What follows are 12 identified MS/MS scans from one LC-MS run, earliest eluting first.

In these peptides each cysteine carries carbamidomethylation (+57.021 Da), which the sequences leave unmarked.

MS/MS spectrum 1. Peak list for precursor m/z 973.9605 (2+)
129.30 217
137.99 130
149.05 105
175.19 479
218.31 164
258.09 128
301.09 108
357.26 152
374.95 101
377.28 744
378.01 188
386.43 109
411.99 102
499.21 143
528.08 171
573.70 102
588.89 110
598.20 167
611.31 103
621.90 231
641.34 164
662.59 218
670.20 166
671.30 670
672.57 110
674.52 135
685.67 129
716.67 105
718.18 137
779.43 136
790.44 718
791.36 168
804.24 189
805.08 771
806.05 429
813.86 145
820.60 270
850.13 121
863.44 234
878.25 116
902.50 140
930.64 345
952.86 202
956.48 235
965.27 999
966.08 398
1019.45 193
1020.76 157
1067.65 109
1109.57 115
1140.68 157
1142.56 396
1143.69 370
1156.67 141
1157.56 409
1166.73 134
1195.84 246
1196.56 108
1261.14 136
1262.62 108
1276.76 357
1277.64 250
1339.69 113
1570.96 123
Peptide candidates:
1. WVGRGDKEGGDGAAVDAMR	90%
Calculated mass: 1945.9065 Da
Source protein: Fructose-1,6-bisphosphatase (glpX, I7FJN7)
Order not shown by the fragments: W1-R4, G5-D6, K7-E8, G9-D11, G12-D16, A17-M18
Annotation: y1 (175.19) | y3 (377.28) | y8 (790.44) | y11 (1019.45) | y13 (1276.76) | b4 (499.21) | b6 (671.30) | b11 (1157.56) | b12-H2O (1196.56) | b14-NH3 (1339.69) | a2 (258.09) | parent-H2O 2+ (965.27) | y8 iso1 (791.36) | y13 iso1 (1277.64)

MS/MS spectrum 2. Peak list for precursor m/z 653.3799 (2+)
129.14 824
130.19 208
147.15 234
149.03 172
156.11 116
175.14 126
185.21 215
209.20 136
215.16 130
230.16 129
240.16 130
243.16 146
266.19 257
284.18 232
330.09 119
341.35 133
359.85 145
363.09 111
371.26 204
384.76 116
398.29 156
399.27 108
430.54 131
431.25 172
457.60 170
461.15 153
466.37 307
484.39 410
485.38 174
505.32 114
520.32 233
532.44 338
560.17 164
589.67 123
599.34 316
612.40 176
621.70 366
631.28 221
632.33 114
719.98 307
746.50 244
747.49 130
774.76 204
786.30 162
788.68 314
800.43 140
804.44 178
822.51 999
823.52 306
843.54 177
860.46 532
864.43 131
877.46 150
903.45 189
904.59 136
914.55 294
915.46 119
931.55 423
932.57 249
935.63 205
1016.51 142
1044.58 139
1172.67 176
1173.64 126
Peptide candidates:
1. IEKLPIVDGHGK	98%
Calculated mass: 1304.7452 Da
Source protein: Inosine-5'-monophosphate dehydrogenase (guaB, I7G4D6)
Order not shown by the fragments: I1-E2, P5-I6, V7-D8, H10-G11
Annotation: y1 (147.15) | y3 (341.35) | y4 (398.29) | y6 (612.40) | y8 (822.51) | y9 (935.63) | y10 2+ (532.44) | b2 (243.16) | b3 (371.26) | b4 (484.39) | y1-H2O (129.14) | y8-H2O (804.44) | b4-H2O (466.37) | a2 (215.16) | b4 iso1 (485.38) | y8 iso1 (823.52)

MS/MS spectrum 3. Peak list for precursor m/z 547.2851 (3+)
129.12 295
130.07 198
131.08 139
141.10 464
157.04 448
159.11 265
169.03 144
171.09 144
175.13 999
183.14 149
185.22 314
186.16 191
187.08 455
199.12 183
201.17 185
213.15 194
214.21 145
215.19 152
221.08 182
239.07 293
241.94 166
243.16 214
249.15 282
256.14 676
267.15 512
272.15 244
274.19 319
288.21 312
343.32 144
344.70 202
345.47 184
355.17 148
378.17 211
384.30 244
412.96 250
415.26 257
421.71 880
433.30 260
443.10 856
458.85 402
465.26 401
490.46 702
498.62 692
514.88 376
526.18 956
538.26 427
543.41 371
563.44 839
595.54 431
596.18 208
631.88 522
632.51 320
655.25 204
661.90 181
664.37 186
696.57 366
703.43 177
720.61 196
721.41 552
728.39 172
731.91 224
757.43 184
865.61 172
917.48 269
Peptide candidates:
1. LAEHEMPGLM[+15.9949]ALRR	95%
Calculated mass: 1638.8334 Da
Source protein: Adenosylhomocysteinase (ahcY, A4ZHR8)
Order not shown by the fragments: L1-A2, E5-M6, P7-M10, A11-R13
Annotation: y1 (175.13) | y8 2+ (465.26) | y10 2+ (595.54) | y11 3+ (443.10) | y12 2+ (728.39) | b2 (185.22) | b10 2+ (563.44) | y6-H2O (757.43) | a2 or y1-H2O (157.04) | b8 2+ or b4-H2O (433.30)

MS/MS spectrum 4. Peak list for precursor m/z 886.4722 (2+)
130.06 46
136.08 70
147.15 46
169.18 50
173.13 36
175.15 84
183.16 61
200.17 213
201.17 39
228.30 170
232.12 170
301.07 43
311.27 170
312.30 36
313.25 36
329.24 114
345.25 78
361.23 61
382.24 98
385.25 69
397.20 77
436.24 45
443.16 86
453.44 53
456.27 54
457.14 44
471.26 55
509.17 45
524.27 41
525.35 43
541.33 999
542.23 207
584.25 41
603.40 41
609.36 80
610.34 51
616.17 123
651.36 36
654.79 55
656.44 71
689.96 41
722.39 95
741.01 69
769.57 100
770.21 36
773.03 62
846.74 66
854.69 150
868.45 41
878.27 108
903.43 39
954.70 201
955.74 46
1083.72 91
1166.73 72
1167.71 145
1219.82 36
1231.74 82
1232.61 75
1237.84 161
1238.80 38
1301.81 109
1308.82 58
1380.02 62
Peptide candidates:
1. NLTAAAM[+15.9949]EGKLDPVIGR	99%
Calculated mass: 1770.9298 Da
Source protein: ATP-dependent Clp protease ATP-binding subunit ClpC1 (clpC1, A0R574)
Order not shown by the fragments: N1-L2, G9-K10, P13-V14
Annotation: y1 (175.15) | y2 (232.12) | y3 (345.25) | y5 (541.33) | y6 (656.44) | y7 (769.57) | y9 (954.70) | y10 (1083.72) | y11 2+ (616.17) | y12 (1301.81) | y12 2+ (651.36) | y14 2+ (722.39) | y15 2+ (773.03) | b2 (228.30) | b3 (329.24) | b5 (471.26) | b12 (1231.74) | b3-H2O (311.27) | b4-H2O (382.24) | b5-H2O (453.44) | b6-H2O (524.27) | b6-NH3 (525.35) | a2 (200.17) | y5 iso1 (542.23) | y9 iso1 (955.74) | b12 iso1 (1232.61)

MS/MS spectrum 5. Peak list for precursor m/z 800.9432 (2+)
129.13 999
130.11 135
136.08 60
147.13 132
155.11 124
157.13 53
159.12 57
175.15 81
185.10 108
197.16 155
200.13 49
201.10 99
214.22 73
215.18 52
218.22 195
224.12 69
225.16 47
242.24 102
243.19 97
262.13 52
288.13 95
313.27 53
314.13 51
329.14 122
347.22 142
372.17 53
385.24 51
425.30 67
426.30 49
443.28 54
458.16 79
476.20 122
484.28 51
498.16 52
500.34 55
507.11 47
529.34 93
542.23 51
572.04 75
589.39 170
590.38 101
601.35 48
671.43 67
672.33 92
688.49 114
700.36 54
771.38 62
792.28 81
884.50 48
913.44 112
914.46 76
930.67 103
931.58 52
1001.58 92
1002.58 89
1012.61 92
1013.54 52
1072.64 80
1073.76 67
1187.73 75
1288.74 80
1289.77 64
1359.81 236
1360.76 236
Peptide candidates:
1. KIATDAAELVLEEAK	99%
Calculated mass: 1599.8720 Da
Source protein: 2-isopropylmalate synthase (leuA, I7GGA0)
Order not shown by the fragments: K1-I2, E8-L9
Annotation: y1 (147.13) | y2 (218.22) | y3 (347.22) | y4 (476.20) | y5 (589.39) | y6 (688.49) | y8 (930.67) | y9 (1001.58) | y10 (1072.64) | y11 (1187.73) | y12 (1288.74) | y13 (1359.81) | b2 (242.24) | b3 (313.27) | b5 (529.34) | b9 (913.44) | b10 (1012.61) | y1-H2O (129.13) | y2-H2O (200.13) | y2-NH3 (201.10) | y3-H2O (329.14) | b2-H2O (224.12) | a2 (214.22) | parent-H2O 2+ (792.28) | b9 iso1 (914.46) | y8 iso1 (931.58) | b10 iso1 (1013.54) | y10 iso1 (1073.76) | y12 iso1 (1289.77) | y13 iso1 (1360.76)

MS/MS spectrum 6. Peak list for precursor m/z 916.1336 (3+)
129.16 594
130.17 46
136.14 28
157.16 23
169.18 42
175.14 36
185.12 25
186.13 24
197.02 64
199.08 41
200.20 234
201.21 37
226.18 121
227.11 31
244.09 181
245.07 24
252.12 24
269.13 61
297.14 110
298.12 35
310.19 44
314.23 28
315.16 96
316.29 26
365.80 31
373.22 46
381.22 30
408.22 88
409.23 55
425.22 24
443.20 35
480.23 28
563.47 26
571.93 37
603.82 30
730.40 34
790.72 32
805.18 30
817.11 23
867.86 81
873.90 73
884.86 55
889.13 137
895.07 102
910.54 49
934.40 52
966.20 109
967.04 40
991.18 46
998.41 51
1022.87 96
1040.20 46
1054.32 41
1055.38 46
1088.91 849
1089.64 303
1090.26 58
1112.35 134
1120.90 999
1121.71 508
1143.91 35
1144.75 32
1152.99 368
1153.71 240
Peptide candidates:
1. ENAKPVIVATQM[+15.9949]LESM[+15.9949]IENSRPTR	90%
Calculated mass: 2745.3789 Da
Source protein: Pyruvate kinase (pyk, I7GAS3)
Order not shown by the fragments: E1-N2, P5-E18, N19-R21, P22-T23
Annotation: y1 (175.14) | y3 (373.22) | y6 (730.40) | y20 2+ (1152.99) | b2 (244.09) | b3 (315.16) | b4 (443.20) | y1-H2O (157.16) | b2-H2O (226.18) | b3-H2O (297.14) | b4-H2O (425.22)

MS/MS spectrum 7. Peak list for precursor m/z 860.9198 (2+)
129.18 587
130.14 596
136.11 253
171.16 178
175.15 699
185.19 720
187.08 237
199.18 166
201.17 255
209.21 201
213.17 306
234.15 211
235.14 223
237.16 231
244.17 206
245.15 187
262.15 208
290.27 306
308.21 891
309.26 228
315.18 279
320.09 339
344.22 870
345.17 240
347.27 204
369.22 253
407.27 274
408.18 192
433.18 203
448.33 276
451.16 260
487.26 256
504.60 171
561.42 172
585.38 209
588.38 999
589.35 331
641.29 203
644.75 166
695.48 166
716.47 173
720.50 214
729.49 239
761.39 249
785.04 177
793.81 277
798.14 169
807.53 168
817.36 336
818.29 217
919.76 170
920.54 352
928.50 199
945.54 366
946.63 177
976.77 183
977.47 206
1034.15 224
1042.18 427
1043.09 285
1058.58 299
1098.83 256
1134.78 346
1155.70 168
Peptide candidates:
1. VIDGFMIQGGDPTGTGR	90%
Calculated mass: 1719.8250 Da
Source protein: Peptidyl-prolyl cis-trans isomerase (MSMEG_0024, A0QNF6)
Order not shown by the fragments: V1-I2, D3-M6, G9-D11, P12-G16
Annotation: y1 (175.15) | y6 (588.38) | y9 (817.36) | y10 (945.54) | y11 (1058.58) | b2 (213.17) | y3-H2O (315.18) | a2 (185.19) | y6 iso1 (589.35) | y9 iso1 (818.29) | y10 iso1 (946.63)

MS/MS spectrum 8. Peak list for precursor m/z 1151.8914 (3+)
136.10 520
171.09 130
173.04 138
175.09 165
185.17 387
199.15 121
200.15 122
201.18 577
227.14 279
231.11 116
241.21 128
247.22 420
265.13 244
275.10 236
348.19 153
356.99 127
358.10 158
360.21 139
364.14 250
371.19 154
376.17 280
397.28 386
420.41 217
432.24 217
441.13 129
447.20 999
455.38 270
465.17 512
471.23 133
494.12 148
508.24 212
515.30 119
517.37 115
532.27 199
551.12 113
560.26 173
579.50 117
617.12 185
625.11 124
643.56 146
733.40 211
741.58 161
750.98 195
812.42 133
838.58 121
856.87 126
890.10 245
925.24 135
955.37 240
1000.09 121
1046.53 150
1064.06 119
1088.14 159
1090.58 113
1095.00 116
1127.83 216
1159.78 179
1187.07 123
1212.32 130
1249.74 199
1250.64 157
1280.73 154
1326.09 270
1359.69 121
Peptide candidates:
1. AEYTLPELDYDYAALEPHISGQINEIHHSK	90%
Calculated mass: 3452.6525 Da
Source protein: Superoxide dismutase (MSMEG_6636, A0R6Q7)
Order not shown by the fragments: A1-E2, L5-A13, A14-H18, S20-I26, H28-K30
Annotation: y3 (371.19) | y4 (508.24) | y11 (1249.74) | y17 2+ (955.37) | b2 (201.18) | b3 (364.14) | b4 (465.17) | b18 2+ (1046.53) | y6-NH3 (733.40) | b4-H2O (447.20) | b5-H2O (560.26) | a2 (173.04) | immonium Y (136.10) | y11 iso1 (1250.64)

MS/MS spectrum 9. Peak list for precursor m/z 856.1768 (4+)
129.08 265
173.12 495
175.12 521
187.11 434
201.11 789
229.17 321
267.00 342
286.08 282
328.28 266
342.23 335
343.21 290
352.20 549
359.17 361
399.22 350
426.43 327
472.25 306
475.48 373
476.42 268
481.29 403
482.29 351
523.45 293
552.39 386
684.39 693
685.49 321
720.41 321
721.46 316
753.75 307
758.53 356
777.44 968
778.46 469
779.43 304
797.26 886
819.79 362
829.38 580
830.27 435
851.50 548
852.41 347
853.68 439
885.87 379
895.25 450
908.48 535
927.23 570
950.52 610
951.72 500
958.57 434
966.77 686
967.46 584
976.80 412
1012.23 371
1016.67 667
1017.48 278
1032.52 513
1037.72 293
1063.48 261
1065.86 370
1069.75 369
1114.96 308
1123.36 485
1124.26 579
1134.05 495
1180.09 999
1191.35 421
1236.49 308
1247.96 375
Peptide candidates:
1. AEASDVANAVLDGADAVM[+15.9949]LSGETSVGKYPLEAVR	99%
Calculated mass: 3420.6719 Da
Source protein: Pyruvate kinase (pyk, I7GAS3)
Order not shown by the fragments: A1-E2, A3-S4, D5-A9, G13-A14, M18-V25, G26-Y28, P29-V33
Annotation: y1 (175.12) | y6 (684.39) | y9 (1032.52) | y17 2+ (927.23) | y18 2+ (976.80) | y19 2+ (1012.23) | y20 2+ (1069.75) | y22 2+ (1134.05) | y23 2+ (1191.35) | y24 2+ (1247.96) | b2 (201.11) | b4 (359.17) | b9 (829.38) | y3-NH3 (328.28) | a2 (173.12) | y6 iso1 (685.49)

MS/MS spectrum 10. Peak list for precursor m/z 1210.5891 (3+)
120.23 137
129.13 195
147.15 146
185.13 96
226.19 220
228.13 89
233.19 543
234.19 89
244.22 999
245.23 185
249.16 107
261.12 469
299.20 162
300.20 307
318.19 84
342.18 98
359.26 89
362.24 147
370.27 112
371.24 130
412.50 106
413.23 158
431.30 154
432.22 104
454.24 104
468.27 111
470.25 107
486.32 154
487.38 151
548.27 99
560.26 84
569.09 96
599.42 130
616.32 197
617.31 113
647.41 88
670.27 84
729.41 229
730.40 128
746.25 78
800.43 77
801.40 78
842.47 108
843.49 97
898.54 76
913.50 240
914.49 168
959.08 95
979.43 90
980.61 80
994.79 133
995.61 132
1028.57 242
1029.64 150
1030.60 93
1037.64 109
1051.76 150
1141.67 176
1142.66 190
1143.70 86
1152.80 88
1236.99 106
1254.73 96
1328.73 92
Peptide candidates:
1. LFTSESVTEGHPDKICDAISDSVLDALLEQDPK	99%
Calculated mass: 3628.7454 Da
Source protein: S-adenosylmethionine synthase (metK, A0QWT3)
Order not shown by the fragments: L1-F2, S4-K14, I15-D17, A18-V23, E29-Q30
Annotation: y1 (147.15) | y2 (244.22) | y3 (359.26) | y5 (616.32) | y6 (729.41) | y7 (842.47) | y8 (913.50) | y9 (1028.57) | y10 (1141.67) | y19 2+ (1051.76) | b2 (261.12) | b3 (362.24) | b17 2+ (959.08) | y1-H2O (129.13) | y2-H2O (226.19) | y3-NH3 (342.18) | y4-NH3 (470.25) | b4-H2O (431.30) | b5-H2O (560.26) | b6-H2O (647.41) | a2 (233.19) | b18 2+ or y18 2+ (994.79) | immonium F (120.23) | y6 iso1 (730.40) | y8 iso1 (914.49) | y9 iso1 (1029.64)

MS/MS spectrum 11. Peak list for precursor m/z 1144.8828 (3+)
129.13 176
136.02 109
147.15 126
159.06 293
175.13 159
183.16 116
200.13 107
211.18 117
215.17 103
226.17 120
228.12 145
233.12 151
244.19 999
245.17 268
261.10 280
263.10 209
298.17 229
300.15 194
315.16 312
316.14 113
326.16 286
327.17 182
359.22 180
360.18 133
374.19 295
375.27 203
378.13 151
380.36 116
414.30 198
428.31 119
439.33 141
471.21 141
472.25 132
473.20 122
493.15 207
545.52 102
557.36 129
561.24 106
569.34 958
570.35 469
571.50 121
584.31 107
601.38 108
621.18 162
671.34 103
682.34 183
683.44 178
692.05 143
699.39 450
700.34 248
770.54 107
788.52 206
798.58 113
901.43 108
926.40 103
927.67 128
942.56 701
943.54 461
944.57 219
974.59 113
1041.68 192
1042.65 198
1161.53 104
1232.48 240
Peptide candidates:
1. GLDQM[+15.9949]KVDADAAGADM[+15.9949]DDILWQVPYLPIDPK	90%
Calculated mass: 3431.6265 Da
Source protein: 2-isopropylmalate synthase (leuA, I7GGA0)
Order not shown by the fragments: G1-Q4, K6-V7, D8-A9, A11-D18, I19-Q22, P24-Y25, P27-I28
Annotation: y1 (147.15) | y2 (244.19) | y3 (359.22) | y5 (569.34) | y6 (682.34) | y8 (942.56) | y9 (1041.68) | b4 (414.30) | b5 (561.24) | b7 (788.52) | b9 (974.59) | b10 2+ (545.52) | b18 2+ (926.40) | y1-H2O (129.13) | y2-H2O (226.17) | immonium Y (136.02) | immonium W (159.06) | y5 iso1 (570.35) | y8 iso1 (943.54)

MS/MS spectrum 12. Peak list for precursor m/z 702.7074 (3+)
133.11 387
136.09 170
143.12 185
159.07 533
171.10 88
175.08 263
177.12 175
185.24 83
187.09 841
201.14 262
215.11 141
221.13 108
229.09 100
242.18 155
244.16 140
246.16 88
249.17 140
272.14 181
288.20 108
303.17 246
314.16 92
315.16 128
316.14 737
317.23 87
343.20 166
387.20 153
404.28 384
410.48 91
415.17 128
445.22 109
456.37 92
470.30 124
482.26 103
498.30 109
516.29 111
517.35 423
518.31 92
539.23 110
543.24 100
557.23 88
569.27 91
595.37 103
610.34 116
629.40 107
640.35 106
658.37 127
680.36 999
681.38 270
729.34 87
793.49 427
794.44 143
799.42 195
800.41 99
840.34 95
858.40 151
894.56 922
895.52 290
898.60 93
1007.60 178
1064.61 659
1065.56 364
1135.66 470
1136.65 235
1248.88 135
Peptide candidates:
1. DAEVTAAAELAGITLYLTGAR	99%
Calculated mass: 2105.1004 Da
Source protein: Bifunctional purine biosynthesis protein PurH (purH, I7GFE4)
Order not shown by the fragments: D1-A2
Annotation: y1 (175.08) | y2 (246.16) | y3 (303.17) | y4 (404.28) | y5 (517.35) | y6 (680.36) | y7 (793.49) | y8 (894.56) | y9 (1007.60) | y10 (1064.61) | y11 (1135.66) | y12 (1248.88) | b2 (187.09) | b3 (316.14) | b4 (415.17) | b5 (516.29) | b7 (658.37) | b8 (729.34) | b9 (858.40) | b5-H2O (498.30) | b6-H2O (569.27) | b7-H2O (640.35) | b9-H2O (840.34) | a2 (159.07) | a3 (288.20) | y4-NH3 or a4 (387.20) | immonium Y (136.09) | y5 iso1 (518.31) | y6 iso1 (681.38) | y7 iso1 (794.44) | y8 iso1 (895.52) | y10 iso1 (1065.56) | y11 iso1 (1136.65)

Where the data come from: This one is from Mycolicibacterium smegmatis. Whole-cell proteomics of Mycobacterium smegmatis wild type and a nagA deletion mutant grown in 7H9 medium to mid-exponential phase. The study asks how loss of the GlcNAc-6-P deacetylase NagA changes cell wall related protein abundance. Sample details: material: whole cells; medium: Middlebrook 7H9; time: mid-exponential phase (OD600 0.8); genotype: wild type. The protease here was trypsin. The instrument in this experiment was Orbitrap Fusion. Expect fragment mass errors of up to 0.5 m/z.